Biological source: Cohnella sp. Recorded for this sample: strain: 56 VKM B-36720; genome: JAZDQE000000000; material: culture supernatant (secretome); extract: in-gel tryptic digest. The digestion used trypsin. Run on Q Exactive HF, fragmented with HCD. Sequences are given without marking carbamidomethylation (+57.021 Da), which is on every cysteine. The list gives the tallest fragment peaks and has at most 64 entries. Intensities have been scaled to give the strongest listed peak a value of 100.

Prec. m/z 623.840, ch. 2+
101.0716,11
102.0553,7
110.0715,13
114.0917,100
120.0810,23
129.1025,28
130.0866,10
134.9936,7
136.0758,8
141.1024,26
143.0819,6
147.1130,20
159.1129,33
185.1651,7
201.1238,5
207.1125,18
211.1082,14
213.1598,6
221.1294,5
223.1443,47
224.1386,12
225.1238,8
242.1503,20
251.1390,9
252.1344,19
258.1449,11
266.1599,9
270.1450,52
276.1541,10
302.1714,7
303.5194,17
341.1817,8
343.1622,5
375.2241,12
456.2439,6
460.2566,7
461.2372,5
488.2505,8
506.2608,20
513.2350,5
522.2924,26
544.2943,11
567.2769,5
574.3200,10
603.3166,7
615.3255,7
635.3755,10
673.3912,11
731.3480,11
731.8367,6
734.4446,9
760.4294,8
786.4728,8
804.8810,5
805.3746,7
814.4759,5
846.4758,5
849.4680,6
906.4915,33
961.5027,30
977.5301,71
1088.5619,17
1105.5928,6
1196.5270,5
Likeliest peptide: (ac)-VQAGDVIFVEK, 0.85 / another sequence or form, 0.15
Mods: acetylation on the N-terminus
Intensity explained: 57%
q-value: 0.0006
Peak labels: a1+ at 114.0917; y9+ at 977.5301; b2+ at 270.1450; y8+ at 906.4915; y1-H2O+ at 129.1025; y4+ at 522.2924; imm F at 120.0810; y1+ at 147.1130; a2+ at 242.1503; b2-H2O+ at 252.1344; y10-NH3+ at 1088.5619; y3+ at 375.2241; imm Q at 101.0716; y2-H2O+ at 258.1449; y10-H2O++ at 544.2943; y2+ at 276.1541; y5+ at 635.3755; y1-NH3+ at 130.0866; y6+ at 734.4446; b3+ at 341.1817; prec-NH3++ at 615.3255; imm E at 102.0553; int. VI-CO at 185.1651; y10+ at 1105.5928; y7+ at 849.4680; int. VI at 213.1598; b5+ at 513.2350; int. AGDV at 343.1622